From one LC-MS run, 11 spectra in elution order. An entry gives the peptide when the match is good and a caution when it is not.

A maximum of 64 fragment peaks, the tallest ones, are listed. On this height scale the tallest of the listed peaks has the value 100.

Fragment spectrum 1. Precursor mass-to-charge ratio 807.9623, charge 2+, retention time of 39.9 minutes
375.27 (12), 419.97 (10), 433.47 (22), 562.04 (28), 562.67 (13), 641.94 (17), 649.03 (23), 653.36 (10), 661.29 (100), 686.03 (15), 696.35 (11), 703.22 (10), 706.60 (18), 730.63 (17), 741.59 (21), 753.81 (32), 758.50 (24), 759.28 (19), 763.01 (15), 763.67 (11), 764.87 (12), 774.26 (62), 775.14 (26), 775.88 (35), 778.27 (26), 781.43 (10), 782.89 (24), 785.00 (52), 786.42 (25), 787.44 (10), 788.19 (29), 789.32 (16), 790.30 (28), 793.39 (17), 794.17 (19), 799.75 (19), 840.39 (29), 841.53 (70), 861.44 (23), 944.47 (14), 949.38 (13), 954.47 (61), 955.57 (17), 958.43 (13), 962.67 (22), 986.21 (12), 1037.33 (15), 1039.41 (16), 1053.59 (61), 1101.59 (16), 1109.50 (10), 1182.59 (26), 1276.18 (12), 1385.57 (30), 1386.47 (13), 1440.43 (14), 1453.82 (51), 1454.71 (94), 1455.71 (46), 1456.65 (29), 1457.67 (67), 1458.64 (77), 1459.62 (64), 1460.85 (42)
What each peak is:
653.36  y(3)
841.53  y(5)
954.47  y(6)
1053.59  y(7)
1182.59  y(8)
661.29  b(3)
774.26  b(4)
861.44  b(5)
944.47  b(6)-H2O
775.14  b(4) isotope
955.57  y(6) isotope
Candidate peptides:
- (tmtpro)-QEVISTS(fo)SK(tmtpro): 45%
- (tmtpro)-QEVISTSS(fo)K(tmtpro): 40%
Same sequence; the site is what is uncertain.
Observed mass: 1613.910 Da

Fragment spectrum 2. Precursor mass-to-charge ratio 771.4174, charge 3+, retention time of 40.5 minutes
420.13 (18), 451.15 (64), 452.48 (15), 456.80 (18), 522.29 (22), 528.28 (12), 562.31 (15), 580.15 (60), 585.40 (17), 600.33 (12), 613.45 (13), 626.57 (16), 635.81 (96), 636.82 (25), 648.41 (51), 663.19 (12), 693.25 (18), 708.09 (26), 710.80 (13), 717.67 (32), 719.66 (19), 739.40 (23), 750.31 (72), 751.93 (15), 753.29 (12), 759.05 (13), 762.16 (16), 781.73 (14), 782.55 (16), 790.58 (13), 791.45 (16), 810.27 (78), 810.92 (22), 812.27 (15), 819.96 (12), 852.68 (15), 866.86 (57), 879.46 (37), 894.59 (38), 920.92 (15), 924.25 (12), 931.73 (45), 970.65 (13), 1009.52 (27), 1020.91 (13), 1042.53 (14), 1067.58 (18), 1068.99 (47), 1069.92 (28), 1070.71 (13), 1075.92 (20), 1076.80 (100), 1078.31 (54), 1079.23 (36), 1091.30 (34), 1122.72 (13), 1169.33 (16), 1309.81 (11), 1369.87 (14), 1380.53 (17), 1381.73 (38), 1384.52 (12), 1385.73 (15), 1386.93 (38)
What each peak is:
451.15  y(1)
580.15  y(2)
693.25  y(3)
750.31  y(4)
879.46  y(5)
1042.53  y(6)
456.80  b(5)^2
1169.33  b(8)
585.40  b(8)^2
635.81  b(9)^2
717.67  b(10)^2
781.73  b(11)^2
810.27  b(12)^2
866.86  b(13)^2
931.73  b(14)^2
562.31  y(2)-H2O
Candidate peptides:
- (tmtpro)-RPQPEEGATYEGIQ(deam)K(tmtpro): 99%
Share of listed intensity explained: 38% | Observed mass: 2311.230 Da

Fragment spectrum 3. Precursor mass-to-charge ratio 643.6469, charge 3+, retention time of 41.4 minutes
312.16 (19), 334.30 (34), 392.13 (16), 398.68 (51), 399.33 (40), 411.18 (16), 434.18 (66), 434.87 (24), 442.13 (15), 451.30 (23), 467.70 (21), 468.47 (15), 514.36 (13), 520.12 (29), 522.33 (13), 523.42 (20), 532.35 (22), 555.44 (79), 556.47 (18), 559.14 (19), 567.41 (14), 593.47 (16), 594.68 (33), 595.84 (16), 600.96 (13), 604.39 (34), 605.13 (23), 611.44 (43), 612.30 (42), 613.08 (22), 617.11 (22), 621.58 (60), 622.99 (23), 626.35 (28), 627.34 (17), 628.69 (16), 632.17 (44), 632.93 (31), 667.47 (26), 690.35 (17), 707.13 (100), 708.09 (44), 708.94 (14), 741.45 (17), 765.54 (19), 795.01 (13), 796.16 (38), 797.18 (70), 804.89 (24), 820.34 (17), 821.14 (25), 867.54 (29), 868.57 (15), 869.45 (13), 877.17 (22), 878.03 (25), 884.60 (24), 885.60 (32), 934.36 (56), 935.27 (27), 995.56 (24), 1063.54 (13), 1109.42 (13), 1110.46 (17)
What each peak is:
312.16  y(2)
604.39  y(4)
707.13  y(5)
820.34  y(6)
411.18  y(6)^2
934.36  y(7)
467.70  y(7)^2
567.41  y(9)^2
632.17  y(10)^2
392.13  b(1)
520.12  b(2)
667.47  b(3)
867.54  b(5)
995.56  b(6)
1109.42  b(7)
555.44  b(7)^2
878.03  b(12)^2
708.09  y(5) isotope
868.57  b(5) isotope
935.27  y(7) isotope
Candidate peptides:
- (tmtpro)-SQFEAQNICYEHR: 99%
Share of listed intensity explained: 36% | Observed mass: 1927.919 Da

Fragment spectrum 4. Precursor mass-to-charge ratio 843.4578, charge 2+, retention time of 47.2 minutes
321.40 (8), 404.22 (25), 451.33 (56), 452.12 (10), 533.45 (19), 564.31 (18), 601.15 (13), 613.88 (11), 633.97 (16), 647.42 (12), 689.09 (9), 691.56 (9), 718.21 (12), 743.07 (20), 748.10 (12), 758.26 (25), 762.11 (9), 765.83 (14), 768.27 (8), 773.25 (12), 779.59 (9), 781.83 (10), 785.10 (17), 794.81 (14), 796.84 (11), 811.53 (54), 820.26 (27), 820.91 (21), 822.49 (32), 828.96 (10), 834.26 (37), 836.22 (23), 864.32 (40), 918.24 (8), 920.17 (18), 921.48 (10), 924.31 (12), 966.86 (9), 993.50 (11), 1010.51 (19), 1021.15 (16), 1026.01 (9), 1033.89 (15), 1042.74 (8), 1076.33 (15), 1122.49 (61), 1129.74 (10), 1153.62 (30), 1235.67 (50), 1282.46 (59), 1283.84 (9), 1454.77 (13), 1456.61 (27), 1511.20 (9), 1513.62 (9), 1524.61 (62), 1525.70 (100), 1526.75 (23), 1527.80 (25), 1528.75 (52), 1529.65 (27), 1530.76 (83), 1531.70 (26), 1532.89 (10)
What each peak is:
451.33  y(1)
564.31  y(2)
822.49  y(4)
1153.62  y(7)
1282.46  y(8)
404.22  b(1)
533.45  b(2)
864.32  b(5)
993.50  b(6)
1122.49  b(7)
1235.67  b(8)
834.26  precursor-H2O^2
Candidate peptides:
- (tmtpro)-VETS(fo)DEEIK(tmtpro): 75%
- (tmtpro)-VET(fo)SDEEIK(tmtpro): 15%
Same sequence; the site is what is uncertain.
Observed mass: 1684.901 Da

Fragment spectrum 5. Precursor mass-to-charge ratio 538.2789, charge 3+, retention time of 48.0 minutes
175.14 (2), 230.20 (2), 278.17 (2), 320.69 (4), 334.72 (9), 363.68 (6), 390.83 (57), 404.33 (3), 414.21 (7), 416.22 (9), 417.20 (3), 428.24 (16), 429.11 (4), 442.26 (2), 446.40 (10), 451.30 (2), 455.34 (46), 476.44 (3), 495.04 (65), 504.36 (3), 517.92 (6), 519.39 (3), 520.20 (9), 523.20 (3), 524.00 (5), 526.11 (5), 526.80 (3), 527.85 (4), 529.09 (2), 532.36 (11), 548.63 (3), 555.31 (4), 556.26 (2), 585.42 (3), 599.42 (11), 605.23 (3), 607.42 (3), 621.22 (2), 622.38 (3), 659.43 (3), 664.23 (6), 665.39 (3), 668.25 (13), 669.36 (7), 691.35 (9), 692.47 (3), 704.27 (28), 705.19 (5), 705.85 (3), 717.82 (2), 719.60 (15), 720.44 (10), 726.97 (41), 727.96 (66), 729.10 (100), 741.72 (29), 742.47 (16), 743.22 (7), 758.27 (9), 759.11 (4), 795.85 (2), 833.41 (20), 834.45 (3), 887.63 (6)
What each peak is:
175.14  y(1)
416.22  y(4)
390.83  y(8)^2
455.34  y(9)^2
605.23  y(12)^2
404.33  b(1)
704.27  b(4)
833.41  b(5)
495.04  b(7)^2
599.42  b(9)^2
691.35  b(11)^2
719.60  b(12)^2
446.40  y(9)-H2O^2
532.36  precursor-H2O^3
417.20  y(4) isotope
705.19  b(4) isotope
834.45  b(5) isotope
Candidate peptides:
- (tmtpro)-VNADEVGGEALGR with a sodium ion in place of a proton (+21.982 Da); the site is not settled: 90%
Observed mass: 1611.815 Da

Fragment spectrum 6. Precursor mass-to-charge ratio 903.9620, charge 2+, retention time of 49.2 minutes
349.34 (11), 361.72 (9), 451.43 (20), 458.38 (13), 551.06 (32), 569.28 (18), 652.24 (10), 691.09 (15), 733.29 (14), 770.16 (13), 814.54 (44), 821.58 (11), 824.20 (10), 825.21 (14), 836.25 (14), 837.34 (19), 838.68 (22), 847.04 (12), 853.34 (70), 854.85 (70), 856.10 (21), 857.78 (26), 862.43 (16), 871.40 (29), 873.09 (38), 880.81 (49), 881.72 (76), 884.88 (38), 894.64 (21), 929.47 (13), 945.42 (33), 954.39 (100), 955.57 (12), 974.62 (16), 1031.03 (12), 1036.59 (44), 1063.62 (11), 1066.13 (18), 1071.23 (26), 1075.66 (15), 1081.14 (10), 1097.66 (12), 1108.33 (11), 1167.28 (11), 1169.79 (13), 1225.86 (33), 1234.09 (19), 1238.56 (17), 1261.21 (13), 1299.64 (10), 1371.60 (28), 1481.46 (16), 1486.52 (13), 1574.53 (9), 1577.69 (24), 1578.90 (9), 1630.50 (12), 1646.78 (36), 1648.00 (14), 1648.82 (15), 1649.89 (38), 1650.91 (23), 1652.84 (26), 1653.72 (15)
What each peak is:
451.43  y(1)
770.16  y(4)
954.39  y(6)
1169.79  y(8)
1371.60  y(10)
551.06  b(2)
853.34  b(5)
1238.56  y(9)-H2O
836.25  b(5)-NH3
955.57  y(6) isotope
Candidate peptides:
- (tmtpro)-MDSSQPSGS(fo)FK(tmtpro): 70%
- (tmtpro)-MDSSQPS(fo)GSFK(tmtpro): 15%
Same sequence; the site is what is uncertain.
Observed mass: 1805.909 Da

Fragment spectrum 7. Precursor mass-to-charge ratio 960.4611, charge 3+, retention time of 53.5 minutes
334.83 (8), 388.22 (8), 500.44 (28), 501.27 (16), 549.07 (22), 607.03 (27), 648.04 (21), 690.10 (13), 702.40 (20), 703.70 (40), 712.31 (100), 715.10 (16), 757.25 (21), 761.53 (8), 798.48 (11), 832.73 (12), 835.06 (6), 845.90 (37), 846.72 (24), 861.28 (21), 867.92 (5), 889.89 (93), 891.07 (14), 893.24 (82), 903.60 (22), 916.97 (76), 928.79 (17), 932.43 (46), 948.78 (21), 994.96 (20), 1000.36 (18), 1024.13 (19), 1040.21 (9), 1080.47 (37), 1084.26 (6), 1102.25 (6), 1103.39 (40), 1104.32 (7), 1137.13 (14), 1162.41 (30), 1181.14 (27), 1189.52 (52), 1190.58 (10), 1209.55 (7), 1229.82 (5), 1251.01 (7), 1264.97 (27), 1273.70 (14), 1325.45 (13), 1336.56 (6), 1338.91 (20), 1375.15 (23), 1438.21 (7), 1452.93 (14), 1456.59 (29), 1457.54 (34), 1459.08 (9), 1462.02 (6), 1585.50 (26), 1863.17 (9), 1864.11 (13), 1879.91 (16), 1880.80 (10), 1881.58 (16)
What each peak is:
334.83  y(3)
607.03  y(6)
1102.25  y(11)
1189.52  y(12)
1456.59  y(15)
1879.91  y(19)
715.10  b(4)
1000.36  b(7)
549.07  b(8)^2
712.31  b(11)^2
845.90  b(14)^2
889.89  b(15)^2
994.96  b(17)^2
1137.13  b(20)^2
1338.91  b(24)^2
1084.26  y(11)-H2O
1080.47  b(19)^2 or b(8)-NH3
1190.58  y(12) isotope
1880.80  y(19) isotope
Candidate peptides:
- (tmtpro)-GTHN(deam)GNNPPTQPGLSPNGLNSGQMAN: 75%
- (tmtpro)-GTHNGNN(deam)PPTQPGLSPNGLNSGQMAN: 10%
- (tmtpro)-GTHNGN(deam)NPPTQPGLSPNGLNSGQMAN: 5%
Same sequence; the site is what is uncertain.
Observed mass: 2878.361 Da

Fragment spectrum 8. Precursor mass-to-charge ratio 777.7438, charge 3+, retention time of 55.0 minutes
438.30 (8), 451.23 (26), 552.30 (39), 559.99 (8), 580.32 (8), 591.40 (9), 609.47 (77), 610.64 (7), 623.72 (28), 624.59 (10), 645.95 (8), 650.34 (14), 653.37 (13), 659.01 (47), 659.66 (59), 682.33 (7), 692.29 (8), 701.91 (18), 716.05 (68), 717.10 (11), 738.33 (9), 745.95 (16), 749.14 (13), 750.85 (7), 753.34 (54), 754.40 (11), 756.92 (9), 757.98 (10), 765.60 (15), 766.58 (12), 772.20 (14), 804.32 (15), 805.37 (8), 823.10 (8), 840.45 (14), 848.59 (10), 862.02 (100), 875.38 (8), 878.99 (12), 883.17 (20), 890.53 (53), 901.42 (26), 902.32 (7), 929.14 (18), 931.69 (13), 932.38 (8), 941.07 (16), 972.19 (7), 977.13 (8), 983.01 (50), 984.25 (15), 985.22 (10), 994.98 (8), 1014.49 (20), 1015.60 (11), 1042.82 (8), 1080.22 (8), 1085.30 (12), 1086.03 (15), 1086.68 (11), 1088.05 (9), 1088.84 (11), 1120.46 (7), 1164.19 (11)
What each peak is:
451.23  y(1)
552.30  y(2)
609.47  y(3)
901.42  y(5)
1014.49  y(6)
738.33  b(4)
875.38  b(5)
438.30  b(5)^2
559.99  b(7)^2
623.72  b(8)^2
659.66  b(9)^2
716.05  b(10)^2
862.02  b(12)^2
890.53  b(13)^2
650.34  b(9)-H2O^2
591.40  b(3) or y(3)-H2O
941.07  b(14)^2 or y(14)-H2O^2
610.64  y(3) isotope
902.32  y(5) isotope
1015.60  y(6) isotope
Candidate peptides:
- (tmtpro)-QGTFHS(fo)QQALEYGTK(tmtpro): 75%
- (tmtpro)-QGT(fo)FHSQQALEYGTK(tmtpro): 10%
Same sequence; the site is what is uncertain.
Observed mass: 2330.210 Da

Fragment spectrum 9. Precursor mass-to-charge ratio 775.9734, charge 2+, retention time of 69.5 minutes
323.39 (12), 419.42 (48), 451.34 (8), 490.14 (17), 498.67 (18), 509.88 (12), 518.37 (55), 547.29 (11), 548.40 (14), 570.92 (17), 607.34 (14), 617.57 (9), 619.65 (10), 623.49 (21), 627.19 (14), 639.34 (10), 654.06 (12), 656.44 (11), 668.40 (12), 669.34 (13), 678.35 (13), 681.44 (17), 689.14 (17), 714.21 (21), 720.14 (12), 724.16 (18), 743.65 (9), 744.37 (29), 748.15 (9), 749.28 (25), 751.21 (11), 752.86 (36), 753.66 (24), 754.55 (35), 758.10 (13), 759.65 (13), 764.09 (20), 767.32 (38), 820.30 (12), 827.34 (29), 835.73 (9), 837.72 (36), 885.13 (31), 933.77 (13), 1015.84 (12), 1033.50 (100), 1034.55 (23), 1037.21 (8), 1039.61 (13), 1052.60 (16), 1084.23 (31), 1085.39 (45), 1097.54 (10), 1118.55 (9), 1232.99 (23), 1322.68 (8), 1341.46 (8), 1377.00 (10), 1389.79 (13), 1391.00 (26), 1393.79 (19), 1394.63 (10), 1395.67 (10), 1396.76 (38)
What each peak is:
451.34  y(1)
623.49  y(3)
724.16  y(4)
837.72  y(5)
1033.50  y(7)
518.37  b(2)
714.21  b(4)
827.34  b(5)
490.14  a(2)
419.42  b(1) or y(5)^2
767.32  precursor-H2O^2
1034.55  y(7) isotope
Candidate peptides:
- (tmtpro)-NVPVITGS(fo)K(tmtpro): 85%
Share of listed intensity explained: 33% | Observed mass: 1549.932 Da

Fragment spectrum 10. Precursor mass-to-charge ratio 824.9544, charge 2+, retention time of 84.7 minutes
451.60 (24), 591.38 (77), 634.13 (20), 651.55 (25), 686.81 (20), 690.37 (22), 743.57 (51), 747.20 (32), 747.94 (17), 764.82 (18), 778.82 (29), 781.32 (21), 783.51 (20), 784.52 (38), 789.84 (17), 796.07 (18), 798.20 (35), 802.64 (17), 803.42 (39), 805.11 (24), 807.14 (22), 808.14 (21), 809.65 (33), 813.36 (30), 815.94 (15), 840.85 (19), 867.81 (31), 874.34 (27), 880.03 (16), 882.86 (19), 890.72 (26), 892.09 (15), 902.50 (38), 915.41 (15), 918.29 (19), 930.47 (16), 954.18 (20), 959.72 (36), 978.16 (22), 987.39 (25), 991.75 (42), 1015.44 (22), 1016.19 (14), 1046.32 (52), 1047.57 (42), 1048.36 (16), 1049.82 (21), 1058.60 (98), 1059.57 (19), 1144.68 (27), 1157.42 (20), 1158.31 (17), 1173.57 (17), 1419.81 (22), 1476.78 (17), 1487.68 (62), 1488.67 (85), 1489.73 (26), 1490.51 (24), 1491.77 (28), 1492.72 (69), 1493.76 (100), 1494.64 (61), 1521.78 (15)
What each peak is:
747.20  y(6)
959.72  y(8)
1058.60  y(9)
1173.57  y(10)
591.38  b(3)
690.37  b(4)
803.42  b(5)
902.50  b(6)
1144.68  b(8)
815.94  precursor-H2O^2
1059.57  y(9) isotope
Candidate peptides:
- (tmtpro)-GNDVLVIECNLR: 99%
Share of listed intensity explained: 22% | Observed mass: 1647.894 Da

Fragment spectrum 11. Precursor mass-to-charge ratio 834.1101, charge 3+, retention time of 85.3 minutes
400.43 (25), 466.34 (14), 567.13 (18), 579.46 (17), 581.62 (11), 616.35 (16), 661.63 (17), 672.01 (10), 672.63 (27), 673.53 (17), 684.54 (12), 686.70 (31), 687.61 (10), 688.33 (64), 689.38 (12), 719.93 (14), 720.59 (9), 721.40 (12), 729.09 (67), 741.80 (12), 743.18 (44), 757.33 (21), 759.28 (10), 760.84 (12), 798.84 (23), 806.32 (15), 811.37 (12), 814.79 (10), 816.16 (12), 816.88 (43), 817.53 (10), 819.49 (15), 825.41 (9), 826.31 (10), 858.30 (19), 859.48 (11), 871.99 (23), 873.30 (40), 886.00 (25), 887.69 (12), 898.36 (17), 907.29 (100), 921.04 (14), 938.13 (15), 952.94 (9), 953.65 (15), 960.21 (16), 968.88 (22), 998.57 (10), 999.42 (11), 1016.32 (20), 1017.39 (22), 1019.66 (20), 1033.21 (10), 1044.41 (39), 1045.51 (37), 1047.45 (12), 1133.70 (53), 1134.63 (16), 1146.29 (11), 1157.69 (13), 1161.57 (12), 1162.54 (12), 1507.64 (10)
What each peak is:
688.33  y(6)
759.28  y(7)
873.30  y(9)
1044.41  y(11)
1157.69  y(12)
579.46  y(12)^2
684.54  y(14)^2
741.80  y(15)^2
817.53  b(5)
1019.66  b(7)
1133.70  b(8)
729.09  b(11)^2
757.33  b(12)^2
814.79  b(13)^2
907.29  b(16)^2
719.93  b(11)-H2O^2
689.38  y(6) isotope
1134.63  b(8) isotope
Candidate peptides:
- (tmtpro)-GQILTMANPIIGNGGAPDT(fo)TAR: 20%
- (tmtpro)-GQILTMANPIIGNGGAPDTT(fo)AR: 20%
Same sequence; the site is what is uncertain.
Observed mass: 2499.308 Da

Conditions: Species: Mus musculus. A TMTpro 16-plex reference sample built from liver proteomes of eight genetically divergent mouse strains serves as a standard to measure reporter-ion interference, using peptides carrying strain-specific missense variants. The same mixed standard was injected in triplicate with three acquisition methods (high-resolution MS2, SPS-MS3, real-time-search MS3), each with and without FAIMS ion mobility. Mouse liver proteins digested with trypsin, peptides labelled with TMTpro 16-plex, pooled 1:1 across channels, C18 SPE; Orbitrap Eclipse LC-MS with hrMS2, SPS-MS3 or RTS-MS3 acquisition, with or without FAIMS. The digestion used trypsin. Fragmentation: CID; instrument: Orbitrap Eclipse. MS2 resolution: low (0.5 m/z tolerance).